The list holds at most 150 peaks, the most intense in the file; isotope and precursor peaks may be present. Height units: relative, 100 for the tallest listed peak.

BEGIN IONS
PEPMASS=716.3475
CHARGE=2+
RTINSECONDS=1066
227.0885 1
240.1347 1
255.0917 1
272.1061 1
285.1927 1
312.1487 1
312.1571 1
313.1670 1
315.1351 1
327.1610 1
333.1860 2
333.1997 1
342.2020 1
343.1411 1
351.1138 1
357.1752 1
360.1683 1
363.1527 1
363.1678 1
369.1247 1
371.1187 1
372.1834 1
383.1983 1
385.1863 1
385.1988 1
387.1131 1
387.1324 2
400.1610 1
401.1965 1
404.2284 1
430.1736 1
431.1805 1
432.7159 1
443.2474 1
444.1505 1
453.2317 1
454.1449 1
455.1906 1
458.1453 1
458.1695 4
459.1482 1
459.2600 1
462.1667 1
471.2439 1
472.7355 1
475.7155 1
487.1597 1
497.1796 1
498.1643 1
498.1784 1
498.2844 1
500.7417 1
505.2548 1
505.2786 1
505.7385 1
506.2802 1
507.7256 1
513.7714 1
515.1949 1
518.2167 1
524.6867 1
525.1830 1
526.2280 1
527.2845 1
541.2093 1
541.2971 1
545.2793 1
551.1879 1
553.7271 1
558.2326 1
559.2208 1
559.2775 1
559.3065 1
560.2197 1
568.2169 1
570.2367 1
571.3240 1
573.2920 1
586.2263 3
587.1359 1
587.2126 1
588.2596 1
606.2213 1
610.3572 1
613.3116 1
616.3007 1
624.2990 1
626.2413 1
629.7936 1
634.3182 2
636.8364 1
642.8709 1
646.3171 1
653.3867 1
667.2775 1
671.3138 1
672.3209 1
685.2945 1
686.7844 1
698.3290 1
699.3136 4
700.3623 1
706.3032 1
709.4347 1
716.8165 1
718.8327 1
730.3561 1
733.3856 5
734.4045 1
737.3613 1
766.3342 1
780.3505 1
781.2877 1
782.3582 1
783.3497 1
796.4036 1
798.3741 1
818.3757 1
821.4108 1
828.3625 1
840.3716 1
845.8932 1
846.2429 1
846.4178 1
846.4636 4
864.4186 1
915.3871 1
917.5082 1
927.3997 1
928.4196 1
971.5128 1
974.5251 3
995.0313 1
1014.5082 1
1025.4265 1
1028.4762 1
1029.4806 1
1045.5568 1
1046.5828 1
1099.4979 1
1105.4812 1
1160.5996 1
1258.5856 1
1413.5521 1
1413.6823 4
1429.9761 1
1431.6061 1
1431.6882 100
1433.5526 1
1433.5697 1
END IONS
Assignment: C[Pyro-carbamidomethyl]KDAGAIVETAWK
Certainty: likely
Runners-up: -
Measured neutral mass: 1430.680 Da
Fragment ions:
y3	404.23
y4	505.28
y5	634.32
y6	733.39
y7	846.46
y8	917.51
y8 2+	459.26
y9	974.53
y10	1045.56
y11	1160.60
b2	272.11
b3	387.13
b4	458.17
b5	515.19
b6	586.23
b7	699.31
b8	798.37
b10	1028.48
b11	1099.50
b3-H2O	369.12
b5-H2O	497.18
b5-NH3	498.16
b6-H2O	568.22
b10-H2O 2+	505.74
a4	430.17
a6	558.23
a7	671.31
p	1431.69
int(IVE)	342.20
int(IVET)	443.25
a4 isotope	431.18
a7 isotope	672.32

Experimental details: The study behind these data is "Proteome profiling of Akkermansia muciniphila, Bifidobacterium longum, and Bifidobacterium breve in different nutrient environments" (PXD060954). In terms of species, the sample is from Akkermansia muciniphila ATCC BAA-835. The study asks how glycans shape growth and protein expression of Akkermansia muciniphila, Bifidobacterium breve and Bifidobacterium longum in monoculture and pairwise co-culture. Cultures were grown anaerobically for 24 h in BHI base medium alone or with glucose + N-acetylglucosamine, mucin or arabinoxylan, with three biological replicates each, and analysed by label-free proteomics. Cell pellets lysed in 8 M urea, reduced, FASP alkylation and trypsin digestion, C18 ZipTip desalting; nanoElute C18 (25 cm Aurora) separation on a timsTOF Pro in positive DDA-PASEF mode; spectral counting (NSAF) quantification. Conditions of this sample: strain: ATCC BAA-835; treatment: monoculture; medium: BHI base medium; material: cell pellet; time: 24 h. Peptides were generated by digestion with trypsin. MS/MS acquired on timsTOF Pro.